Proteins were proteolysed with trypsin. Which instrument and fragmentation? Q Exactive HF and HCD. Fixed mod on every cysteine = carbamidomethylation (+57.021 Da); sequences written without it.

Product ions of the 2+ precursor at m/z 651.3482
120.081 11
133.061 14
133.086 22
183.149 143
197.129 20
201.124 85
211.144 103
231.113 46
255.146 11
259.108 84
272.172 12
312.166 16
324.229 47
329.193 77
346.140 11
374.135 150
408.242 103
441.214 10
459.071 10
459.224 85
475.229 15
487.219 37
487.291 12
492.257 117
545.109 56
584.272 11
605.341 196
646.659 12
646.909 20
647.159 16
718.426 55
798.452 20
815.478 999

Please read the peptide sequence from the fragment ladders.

The precursor sits at m/z 651.3482 with charge 2+, so the neutral mass is 1300.682 Da.

y series, read from the C-terminus, starting from water plus a proton (19.018):
y2 272.172: +253.154 = a gap that may be P + R (this step gives no order)
y3 329.193: +57.021 = G
y4 492.257: +163.064 = Y
y5 605.341: +113.084 = L/I
y6 718.426: +113.085 = L/I
y7 815.478: +97.052 = P
What is left from the last y ion to MH+: 486.21 = an open gap

b series | from N-terminus | start H+ (1.007):
b2 259.108: +258.101 = perhaps E + E
b3 374.135: +115.027 = D
b4 487.219: +113.084 = L/I
b5 584.272: +97.053 = P

That gives (258.101 Da)DLPLLYG(253.154 Da); these steps do not settle the rest. Any L could be I.

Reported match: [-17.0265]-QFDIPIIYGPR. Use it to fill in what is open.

[-17.0265]-QF weighs 258.100, for the gap of 258.101.
PR weighs 253.154, for the gap of 253.154.
Total: 1300.682 Da calculated, 1300.682 Da from the precursor.

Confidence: high
Ion assignments: 815.478 y7 | 605.341 y5 | 374.135 b3 | 183.149 int. IP-CO | 492.257 y4 | 211.144 int. IP | 408.242 y7++ | 459.224 a4 | 259.108 b2 | 329.193 y3 | 718.426 y6 | 324.229 int. IPI | 231.113 a2 | 487.219 b4 | 798.452 y7-NH3 | 312.166 y3-NH3 | 475.229 y4-NH3 | 272.172 y2 | 487.291 int. PIIY | 120.081 imm F | 584.272 b5 | 255.146 y2-NH3 | 346.140 a3